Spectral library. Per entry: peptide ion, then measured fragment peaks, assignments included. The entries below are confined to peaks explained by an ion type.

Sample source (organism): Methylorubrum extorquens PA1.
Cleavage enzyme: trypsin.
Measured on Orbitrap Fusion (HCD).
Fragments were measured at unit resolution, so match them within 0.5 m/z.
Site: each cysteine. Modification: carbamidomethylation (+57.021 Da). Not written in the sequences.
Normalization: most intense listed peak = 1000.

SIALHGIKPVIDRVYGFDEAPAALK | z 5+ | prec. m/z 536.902
mass=120.23 i=413 ion=imm(F);
mass=129.19 i=344 ion=y1-H2O;
mass=136.13 i=237 ion=imm(Y);
mass=147.15 i=217 ion=y1;
mass=173.22 i=1000 ion=a2;
mass=201.17 i=376 ion=b2;
mass=250.20 i=515 ion=y5^2;
mass=260.13 i=247 ion=y2;
mass=272.09 i=204 ion=b3;
mass=331.17 i=260 ion=y3;
mass=402.24 i=264 ion=y4;
mass=499.34 i=909 ion=y5;
mass=500.40 i=235 ion=y5 isotope;
mass=533.47 i=224 ion=parent-H2O^5;
mass=574.34 i=220 ion=b16^3;
mass=631.98 i=192 ion=y12-H2O^2;
mass=661.51 i=550 ion=b18^3;
mass=719.08 i=192 ion=y13^2;
mass=931.31 i=292 ion=y17^2;
mass=991.79 i=990 ion=b18^2
Probability correct: 99%

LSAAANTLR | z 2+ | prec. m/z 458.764
mass=173.08 i=617 ion=a2;
mass=175.12 i=328 ion=y1;
mass=183.08 i=455 ion=b2-H2O;
mass=201.15 i=345 ion=b2;
mass=254.12 i=407 ion=b3-H2O;
mass=272.13 i=140 ion=b3;
mass=288.23 i=95 ion=y2;
mass=503.34 i=505 ion=y4;
mass=504.44 i=172 ion=y4 isotope;
mass=574.43 i=620 ion=y5;
mass=575.37 i=205 ion=y5 isotope;
mass=645.38 i=592 ion=y6;
mass=646.53 i=128 ion=y6 isotope;
mass=699.43 i=100 ion=y7-NH3;
mass=716.41 i=1000 ion=y7;
mass=717.59 i=425 ion=y7 isotope;
mass=803.45 i=326 ion=y8
Probability correct: 99%

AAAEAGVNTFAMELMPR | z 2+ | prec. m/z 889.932
mass=115.17 i=153 ion=a2;
mass=143.15 i=422 ion=b2;
mass=214.15 i=226 ion=b3;
mass=254.08 i=178 ion=y2-H2O;
mass=272.10 i=1000 ion=y2;
mass=343.05 i=660 ion=b4;
mass=403.26 i=213 ion=y3;
mass=414.35 i=245 ion=b5;
mass=453.32 i=154 ion=b6-H2O;
mass=516.32 i=179 ion=y4;
mass=570.44 i=261 ion=b7;
mass=645.41 i=171 ion=y5;
mass=847.38 i=194 ion=y7;
mass=994.52 i=404 ion=y8;
mass=1095.58 i=232 ion=y9;
mass=1209.72 i=344 ion=y10
Probability correct: 99%

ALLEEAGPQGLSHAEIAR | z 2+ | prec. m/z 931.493
mass=175.18 i=579 ion=y1;
mass=185.20 i=752 ion=b2;
mass=246.16 i=427 ion=y2;
mass=298.22 i=529 ion=b3;
mass=488.22 i=416 ion=y4;
mass=559.29 i=569 ion=y5;
mass=627.47 i=416 ion=b6;
mass=696.61 i=639 ion=y6;
mass=783.28 i=877 ion=y7 or y15^2;
mass=922.78 i=554 ion=parent-H2O^2;
mass=953.69 i=1000 ion=y9;
mass=954.70 i=725 ion=y9 isotope;
mass=1178.68 i=752 ion=y11;
mass=1235.71 i=951 ion=y12
Probability correct: 99%

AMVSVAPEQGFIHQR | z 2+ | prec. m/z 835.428
mass=175.22 i=165 ion=y1;
mass=203.07 i=376 ion=b2;
mass=274.24 i=78 ion=a3;
mass=302.09 i=193 ion=b3;
mass=371.20 i=356 ion=b4-H2O;
mass=389.09 i=202 ion=b4;
mass=440.32 i=247 ion=y3;
mass=460.24 i=89 ion=a5;
mass=470.27 i=224 ion=b5-H2O;
mass=556.32 i=629 ion=y9^2;
mass=591.90 i=405 ion=y10^2;
mass=684.96 i=202 ion=y12^2;
mass=734.31 i=160 ion=y13^2;
mass=757.53 i=237 ion=y6;
mass=885.58 i=81 ion=y7;
mass=1111.55 i=1000 ion=y9;
mass=1112.70 i=436 ion=y9 isotope;
mass=1182.61 i=527 ion=y10;
mass=1183.75 i=167 ion=y10 isotope;
mass=1281.87 i=176 ion=y11;
mass=1467.68 i=93 ion=y13
Probability correct: 99%